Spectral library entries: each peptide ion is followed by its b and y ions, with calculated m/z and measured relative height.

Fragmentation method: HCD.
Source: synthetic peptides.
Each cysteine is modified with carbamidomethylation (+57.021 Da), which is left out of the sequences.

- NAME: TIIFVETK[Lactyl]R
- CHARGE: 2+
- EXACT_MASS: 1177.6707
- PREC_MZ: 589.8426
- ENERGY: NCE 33
Mass  INTENSITY  annotation
175.12  99  y1
215.14  682  b2
328.22  135  b3
352.70  8  y5 2+
375.24  30  y2
426.23  12  y6 2+
475.29  20  b4
476.28  161  y3
482.78  4  y7 2+
605.33  384  y4
704.39  611  y5
804.45  4  b7
851.46  1000  y6
964.55  878  y7
1077.63  8  y8

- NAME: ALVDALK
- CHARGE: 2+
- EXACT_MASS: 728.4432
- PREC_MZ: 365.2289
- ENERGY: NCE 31
Mass  INTENSITY  annotation
147.11  229  y1
185.13  302  b2
260.20  139  y2
273.17  20  y5 2+
284.20  18  b3
329.71  47  y6 2+
331.23  171  y3
399.22  70  b4
446.26  274  y4
470.26  2  b5
545.33  1000  y5
583.34  3  b6
658.41  114  y6

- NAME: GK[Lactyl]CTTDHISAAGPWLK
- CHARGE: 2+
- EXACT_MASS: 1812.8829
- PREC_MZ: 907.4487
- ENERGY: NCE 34
Mass  INTENSITY  annotation
147.11  1000  y1
258.14  921  b2
260.20  531  y2
543.33  193  y4
600.35  283  y5
671.39  144  y6
742.42  131  y7
829.46  369  y8
942.54  135  y9
1079.60  144  y10
1194.63  135  y11
1271.57  150  b12

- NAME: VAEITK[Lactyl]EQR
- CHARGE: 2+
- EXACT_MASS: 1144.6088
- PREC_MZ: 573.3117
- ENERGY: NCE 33
Mass  INTENSITY  annotation
171.11  463  b2
175.12  219  y1
300.16  323  b3
303.18  166  y2
316.67  18  y4 2+
367.20  94  y5 2+
413.24  17  b4
423.74  27  y6 2+
432.22  167  y3
486.26  9  b8 2+
514.29  4  b5
632.34  264  y4
733.38  1000  y5
846.47  553  y6
971.50  16  b8
975.51  654  y7
1046.55  345  y8

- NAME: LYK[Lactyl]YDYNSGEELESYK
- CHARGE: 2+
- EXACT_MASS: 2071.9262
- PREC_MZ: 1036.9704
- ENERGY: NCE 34
Mass  INTENSITY  annotation
147.11  322  y1
277.15  363  b2
310.18  184  y2
397.21  672  y3
477.27  1000  b3
526.25  429  y4
639.33  304  y5
640.33  123  b4
768.38  209  y6
954.44  361  y8
1041.47  382  y9
1155.52  470  y10
1318.58  428  y11
1433.61  613  y12
1434.61  314  b11
1596.67  458  y13

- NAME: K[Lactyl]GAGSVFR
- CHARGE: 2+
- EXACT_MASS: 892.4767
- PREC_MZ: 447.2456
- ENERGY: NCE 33
Mass  INTENSITY  annotation
175.12  107  y1
258.14  146  b2
322.19  55  y2
329.18  153  b3
386.20  7  b4
421.26  36  y3
508.29  62  y4
565.31  293  y5
636.35  396  y6
693.37  1000  y7

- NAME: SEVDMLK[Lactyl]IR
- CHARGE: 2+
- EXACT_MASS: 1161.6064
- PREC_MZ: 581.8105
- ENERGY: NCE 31
Mass  INTENSITY  annotation
175.12  272  y1
217.08  1000  b2
288.20  170  y2
316.15  67  b3
366.73  12  y5 2+
431.18  97  b4
473.77  14  y7 2+
488.32  338  y3
562.22  19  b5
601.40  377  y4
675.30  33  b6
732.44  415  y5
847.47  865  y6
946.54  446  y7
988.50  3  b8

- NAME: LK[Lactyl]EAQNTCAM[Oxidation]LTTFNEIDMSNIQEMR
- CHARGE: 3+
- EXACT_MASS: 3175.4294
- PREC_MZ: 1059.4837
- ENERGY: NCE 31
Mass  INTENSITY  annotation
175.12  729  y1
306.16  268  y2
314.21  1000  b2
435.20  259  y3
443.25  604  b3
514.29  22  b4
563.26  550  y4
642.35  80  b5
756.39  198  b6
790.39  552  y6
857.44  328  b7
877.42  710  y7
970.94  28  b16 2+
971.46  69  y16 2+
1008.46  60  y8
1123.49  534  y9
1211.03  58  y20 2+
1236.57  557  y10
1365.61  170  y11
1479.66  251  y12
1550.72  160  b13
1626.73  21  y13
1941.90  20  y16

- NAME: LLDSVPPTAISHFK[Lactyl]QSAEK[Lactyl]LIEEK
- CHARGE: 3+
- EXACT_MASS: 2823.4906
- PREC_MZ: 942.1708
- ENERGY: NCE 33
Mass  INTENSITY  annotation
147.11  60  y1
227.18  355  b2
276.16  135  y2
342.20  235  b3
405.20  178  y3
429.23  161  b4
518.28  195  y4
528.30  42  b5
631.37  125  y5
823.46  26  b8
831.48  98  y6
865.95  13  y13 2+
909.47  29  y14 2+
932.99  13  b17 2+
960.52  57  y7
966.01  22  y15 2+
1001.53  23  y16 2+
1031.56  47  y8
1052.05  38  y17 2+
1100.58  147  y18 2+
1118.59  112  y9
1149.10  1000  y19 2+
1198.64  12  y20 2+
1242.16  16  y21 2+
1246.65  65  y10
1299.67  21  y22 2+
1339.70  17  b23 2+
1446.77  83  y11
1593.84  69  y12
1730.90  52  y13
1817.93  66  y14
1931.01  9  y15

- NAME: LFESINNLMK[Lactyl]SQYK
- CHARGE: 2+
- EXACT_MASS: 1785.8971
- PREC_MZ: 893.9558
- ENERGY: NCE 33
Mass  INTENSITY  annotation
147.11  363  y1
261.16  782  b2
310.18  365  y2
390.20  182  b3
438.23  137  y3
477.23  220  b4
525.27  771  y4
725.38  730  y5
856.42  891  y6
969.51  381  y7
1083.55  515  y8
1197.59  1000  y9
1310.68  260  y10
1397.71  339  y11
1526.75  299  y12

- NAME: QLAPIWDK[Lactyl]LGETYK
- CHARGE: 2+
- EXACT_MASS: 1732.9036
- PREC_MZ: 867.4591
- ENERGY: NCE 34
Mass  INTENSITY  annotation
147.11  167  y1
242.15  752  b2
310.18  250  y2
313.19  951  b3
410.24  50  b4
411.22  294  y3
513.26  34  y8 2+
540.27  92  y4
597.29  565  y5
710.37  414  y6
711.37  285  y11 2+
746.89  43  y12 2+
910.49  548  y7
1025.52  556  y8
1211.59  1000  y9
1324.68  119  y10
1421.73  938  y11
1424.74  65  b12
1492.77  274  y12